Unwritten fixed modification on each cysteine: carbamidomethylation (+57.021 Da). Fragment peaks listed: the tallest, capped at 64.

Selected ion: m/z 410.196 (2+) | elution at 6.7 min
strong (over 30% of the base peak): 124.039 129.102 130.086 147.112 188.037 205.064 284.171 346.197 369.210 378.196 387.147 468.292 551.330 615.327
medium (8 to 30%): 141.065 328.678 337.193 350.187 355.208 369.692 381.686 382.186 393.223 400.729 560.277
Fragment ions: 378.196 = parent-CH4SO 2+, 147.112 = y1, 284.171 = y2, 615.327 = y5, 130.086 = y1-NH3, 205.064 = b2, 551.330 = y5-CH4SO, 129.102 = y1-H2O, 468.292 = y4, 355.208 = y3, 141.065 = b2-CH4SO, 381.686 = y6 2+
Possible identities:
1) GM[+15.9949]M[+15.9949]LAHK, probability 0.99
Modifications: oxidation on M2 and oxidation on M3; Elemental formula: C33H58N10O10S2; Monoisotopic mass: 818.3779 Da; Cleavages seen: 6 of 6; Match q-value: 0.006; Stretches of unproven order: none

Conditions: Digestion: trypsin. What were the spectra measured on? Orbitrap Astral.